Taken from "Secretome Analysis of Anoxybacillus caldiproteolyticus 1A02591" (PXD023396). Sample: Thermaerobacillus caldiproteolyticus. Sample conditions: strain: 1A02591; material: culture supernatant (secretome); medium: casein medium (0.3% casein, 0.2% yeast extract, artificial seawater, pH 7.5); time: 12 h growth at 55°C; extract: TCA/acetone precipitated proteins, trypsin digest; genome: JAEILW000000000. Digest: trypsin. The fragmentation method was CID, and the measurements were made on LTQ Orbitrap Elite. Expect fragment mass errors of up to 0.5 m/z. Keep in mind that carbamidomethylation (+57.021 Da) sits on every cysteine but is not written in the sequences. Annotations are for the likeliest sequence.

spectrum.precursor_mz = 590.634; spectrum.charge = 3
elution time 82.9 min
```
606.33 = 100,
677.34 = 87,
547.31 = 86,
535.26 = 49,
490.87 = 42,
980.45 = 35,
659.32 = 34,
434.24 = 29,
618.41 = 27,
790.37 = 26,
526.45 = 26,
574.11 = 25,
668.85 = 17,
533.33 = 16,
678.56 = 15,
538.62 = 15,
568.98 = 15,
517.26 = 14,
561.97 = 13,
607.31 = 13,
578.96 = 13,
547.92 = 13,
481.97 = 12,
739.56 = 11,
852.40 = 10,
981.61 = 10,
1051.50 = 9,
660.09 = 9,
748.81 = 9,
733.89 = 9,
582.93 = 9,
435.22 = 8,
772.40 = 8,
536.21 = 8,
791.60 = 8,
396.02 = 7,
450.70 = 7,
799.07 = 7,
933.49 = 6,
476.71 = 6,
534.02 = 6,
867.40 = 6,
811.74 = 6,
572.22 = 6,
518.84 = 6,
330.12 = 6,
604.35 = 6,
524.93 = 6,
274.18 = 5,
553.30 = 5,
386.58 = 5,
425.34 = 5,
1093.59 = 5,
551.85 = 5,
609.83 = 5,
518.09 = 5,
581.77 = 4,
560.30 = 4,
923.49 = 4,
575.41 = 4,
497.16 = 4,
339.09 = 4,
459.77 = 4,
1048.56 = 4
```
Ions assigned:
  274.18 y2
  434.24 y3
  435.22 y3 iso1
  459.77 y8 2+
  481.97 b8-H2O 2+
  490.87 b8 2+
  517.26 y4-H2O
  518.09 y4-H2O iso1
  535.26 y4
  536.21 y4 iso1
  547.31 b9 2+
  582.93 b10 2+
  606.33 y5
  607.31 y5 iso1
  618.41 b11 2+
  659.32 y6-H2O
  668.85 b12 2+
  677.34 y6
  748.81 b13 2+
  772.40 y7-H2O
  790.37 y7
  852.40 b7
  980.45 b8
  981.61 b8 iso1
  1093.59 b9
Best match: IMHMPELQIAATCVR (prob. 0.99)
Modified residues: only the fixed ones | Intensity explained: 66% | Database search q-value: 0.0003 | From protein: Aspartate-semialdehyde dehydrogenase (asd, A0A7W0BXE3) | Stretches of unproven order: I1-L7, V14-R15